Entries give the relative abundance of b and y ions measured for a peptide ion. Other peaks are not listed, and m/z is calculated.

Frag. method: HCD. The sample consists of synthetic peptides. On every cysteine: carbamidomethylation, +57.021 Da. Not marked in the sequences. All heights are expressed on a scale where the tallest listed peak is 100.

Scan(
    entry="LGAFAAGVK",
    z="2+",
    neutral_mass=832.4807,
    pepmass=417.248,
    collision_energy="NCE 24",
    mz=[147.1128, 171.1128, 242.1499, 303.2027, 374.2398, 445.2769, 592.3453, 663.3824, 720.4039],
    intensity=[26, 49, 14, 5, 6, 18, 29, 41, 100],
    label=["y1", "b2", "b3", "y3", "y4", "y5", "y6", "y7", "y8"]
)

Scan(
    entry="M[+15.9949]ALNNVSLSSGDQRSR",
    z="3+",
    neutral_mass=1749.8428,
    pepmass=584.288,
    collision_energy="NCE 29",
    mz=[175.1190, 219.0798, 262.1510, 273.6590, 332.1638, 403.1992, 446.2068, 446.7152, 503.2572, 546.3107, 546.7733, 560.2497, 596.3074, 653.3289, 659.3181, 661.3376, 710.3504, 766.8924, 802.4109, 892.4232],
    intensity=[3, 26, 1, 9, 17, 1, 2, 7, 6, 7, 46, 2, 20, 29, 2, 1, 100, 82, 23, 1],
    label=["y1", "b2", "y2", "y4²⁺", "b3", "y7²⁺", "b4", "y8²⁺", "y9²⁺", "y4", "y10²⁺", "b5", "y11²⁺", "y12²⁺", "b6", "y5", "y13²⁺", "y14²⁺", "y15²⁺", "y8"]
)

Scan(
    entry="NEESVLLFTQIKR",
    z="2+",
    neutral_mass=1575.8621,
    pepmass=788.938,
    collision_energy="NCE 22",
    mz=[373.1354, 559.2358, 645.4042, 667.3956, 672.3199, 792.4727, 905.5567, 1018.6407, 1117.7092, 1204.7412, 1274.6627],
    intensity=[24, 13, 25, 50, 22, 83, 96, 100, 15, 24, 19],
    label=["b3", "b5", "y5", "y11²⁺", "b6", "y6", "y7", "y8", "y9", "y10", "b11"]
)

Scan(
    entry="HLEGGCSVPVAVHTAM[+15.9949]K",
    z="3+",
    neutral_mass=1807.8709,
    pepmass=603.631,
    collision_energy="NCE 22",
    mz=[147.1128, 219.1108, 251.1503, 371.1529, 420.6871, 469.2134, 485.2629, 534.7972, 603.8004, 654.2664, 658.3285, 672.3299, 702.3604, 741.2985, 773.3975, 779.8713, 836.4133, 840.3669, 872.4658, 969.5186],
    intensity=[1, 1, 1, 2, 1, 1, 14, 1, 100, 1, 1, 1, 2, 4, 2, 2, 2, 9, 1, 9],
    label=["y1", "b4²⁺", "b2", "b7²⁺", "b8²⁺", "b9²⁺", "y9²⁺", "y10²⁺", "b12²⁺", "b6", "y12²⁺", "b13²⁺", "y6", "b7", "y7", "y15²⁺", "y16²⁺", "b8", "y8", "y9"]
)

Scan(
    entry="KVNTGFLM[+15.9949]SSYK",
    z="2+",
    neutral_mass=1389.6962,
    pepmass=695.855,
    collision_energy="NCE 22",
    mz=[147.1128, 228.1707, 310.1761, 342.2136, 397.2082, 443.2613, 484.2402, 500.2827, 622.8026, 631.2756, 631.8079, 647.3511, 744.3597, 760.4352, 891.4280, 907.4706, 948.4495, 1049.4972, 1081.5347, 1163.5402, 1244.5980, 1262.6085],
    intensity=[19, 28, 11, 12, 5, 11, 13, 4, 11, 6, 11, 5, 18, 6, 11, 4, 37, 29, 11, 100, 23, 82],
    label=["y1", "b2", "y2", "b3", "y3", "b4", "y4", "b5", "b11²⁺", "y5", "y11²⁺", "b6", "y6", "b7", "y7", "b8", "y8", "y9", "b10", "y10", "b11", "y11"]
)

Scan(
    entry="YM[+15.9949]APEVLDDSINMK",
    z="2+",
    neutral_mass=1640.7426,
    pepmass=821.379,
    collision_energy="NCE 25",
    mz=[147.1128, 278.1533, 311.1060, 382.1431, 392.1962, 479.1959, 505.2803, 592.3123, 608.2385, 630.8107, 666.3292, 707.3069, 739.8469, 820.3909, 822.3662, 935.4503, 1034.5187, 1050.4448, 1137.4769, 1163.5613, 1250.5609, 1260.6140, 1331.6511, 1364.6039, 1478.6865, 1495.6443],
    intensity=[2, 3, 66, 58, 6, 1, 1, 6, 4, 28, 33, 7, 5, 4, 17, 25, 10, 1, 1, 7, 1, 100, 60, 1, 1, 1],
    label=["y1", "y2", "b2", "b3", "y3", "b4", "y4", "y5", "b5", "y11²⁺", "y12²⁺", "b6", "y13²⁺", "b7", "y7", "y8", "y9", "b9", "b10", "y10", "b11", "y11", "y12", "b12", "y13", "b13"]
)

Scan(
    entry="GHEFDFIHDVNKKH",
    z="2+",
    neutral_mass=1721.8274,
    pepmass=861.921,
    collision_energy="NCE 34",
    mz=[156.0768, 195.0876, 284.1717, 324.1302, 412.2667, 471.1987, 526.3096, 549.7356, 586.2256, 625.3780, 733.2940, 740.4050, 784.3862, 846.3781, 877.4639, 983.4370, 990.5479, 1098.4640, 1197.5323, 1252.6433, 1311.5753, 1399.7117, 1439.6703, 1567.7653],
    intensity=[100, 83, 12, 53, 6, 7, 6, 6, 19, 4, 23, 10, 6, 16, 15, 5, 5, 13, 5, 7, 4, 7, 3, 4],
    label=["y1", "b2", "y2", "b3", "y3", "b4", "y4", "b9²⁺", "b5", "y5", "b6", "y6", "b13²⁺", "b7", "y7", "b8", "y8", "b9", "b10", "y10", "b11", "y11", "b12", "b13"]
)

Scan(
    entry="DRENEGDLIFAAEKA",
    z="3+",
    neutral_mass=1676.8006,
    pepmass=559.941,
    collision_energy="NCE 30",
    mz=[218.1499, 258.1141, 318.6712, 322.6353, 347.1925, 351.1461, 375.2133, 408.6596, 418.2296, 465.2016, 489.2667, 489.2687, 515.2208, 521.7437, 595.2778, 636.3351, 644.2634, 701.2849, 749.4192, 816.3118, 862.5033, 929.3959, 977.5302, 1042.4800, 1189.5483],
    intensity=[21, 2, 15, 4, 11, 2, 2, 13, 29, 11, 43, 43, 5, 3, 2, 100, 7, 5, 22, 99, 4, 93, 2, 26, 2],
    label=["y2", "b4²⁺", "y6²⁺", "b5²⁺", "y3", "b6²⁺", "y7²⁺", "b7²⁺", "y4", "b8²⁺", "y5", "y9²⁺", "b4", "b9²⁺", "b10²⁺", "y6", "b5", "b6", "y7", "b7", "y8", "b8", "y9", "b9", "b10"]
)

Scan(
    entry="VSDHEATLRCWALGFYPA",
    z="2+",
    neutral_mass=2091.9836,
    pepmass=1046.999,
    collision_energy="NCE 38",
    mz=[187.1077, 350.1711, 439.1936, 568.2361, 585.2720, 639.2733, 678.3117, 713.8303, 770.3723, 798.8830, 1525.7621, 1596.7588],
    intensity=[100, 9, 16, 15, 13, 5, 14, 28, 8, 17, 6, 7],
    label=["y2", "y3", "b4", "b5", "b10²⁺", "b6", "b11²⁺", "b12²⁺", "b13²⁺", "b14²⁺", "y13", "b14"]
)

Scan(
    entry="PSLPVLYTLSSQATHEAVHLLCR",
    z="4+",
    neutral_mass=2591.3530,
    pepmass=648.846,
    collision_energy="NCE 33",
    mz=[175.1190, 185.0921, 298.1761, 335.1496, 349.6920, 399.2262, 448.2337, 494.2973, 499.2660, 507.9245, 536.9352, 561.3177, 567.7955, 574.6299, 607.3813, 618.3193, 653.8379, 662.6669, 698.3766, 700.3616, 717.8672, 761.3832, 765.7354, 770.4447, 797.4451, 803.4300, 804.8992, 861.4412, 862.9464, 868.4822, 871.4924, 911.9651, 993.4967, 997.5248, 1050.0387, 1134.5836, 1235.6313],
    intensity=[7, 28, 24, 7, 8, 5, 15, 28, 4, 4, 8, 13, 14, 8, 37, 17, 23, 7, 19, 9, 15, 44, 36, 9, 11, 6, 100, 42, 7, 12, 10, 52, 31, 37, 36, 7, 6],
    label=["y1", "b2", "b3", "y2", "y5²⁺", "y6²⁺", "y3", "b5", "y8²⁺", "y13³⁺", "y14³⁺", "y4", "y9²⁺", "y15³⁺", "b6", "y10²⁺", "y11²⁺", "y17³⁺", "y5", "y18³⁺", "y12²⁺", "y13²⁺", "y20³⁺", "b7", "y6", "y21³⁺", "y14²⁺", "y15²⁺", "b16²⁺", "y7", "b8", "y16²⁺", "y17²⁺", "y8", "y18²⁺", "y9", "y10"]
)

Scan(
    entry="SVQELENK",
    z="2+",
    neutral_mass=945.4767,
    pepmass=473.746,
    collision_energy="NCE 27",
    mz=[147.1128, 187.1077, 252.1448, 261.1557, 315.1663, 380.6954, 390.1983, 430.2296, 444.2089, 503.2824, 632.3250, 760.3835],
    intensity=[20, 49, 5, 19, 9, 25, 14, 5, 5, 18, 31, 100],
    label=["y1", "b2", "y4²⁺", "y2", "b3", "y6²⁺", "y3", "y7²⁺", "b4", "y4", "y5", "y6"]
)

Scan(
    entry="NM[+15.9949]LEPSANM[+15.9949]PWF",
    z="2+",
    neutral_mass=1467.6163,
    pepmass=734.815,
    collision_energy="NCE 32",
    mz=[166.0863, 262.0856, 352.1656, 375.1697, 449.2183, 504.2122, 759.3342, 965.4186, 1020.4125],
    intensity=[91, 100, 24, 45, 60, 33, 16, 21, 17],
    label=["y1", "b2", "y2", "b3", "y3", "b4", "b7", "y8", "b9"]
)

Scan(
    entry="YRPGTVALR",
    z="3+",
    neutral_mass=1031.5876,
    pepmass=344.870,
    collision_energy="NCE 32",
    mz=[175.1190, 288.2030, 320.1717, 359.2401, 474.2459, 575.2936],
    intensity=[100, 14, 7, 22, 5, 7],
    label=["y1", "y2", "b2", "y3", "b4", "b5"]
)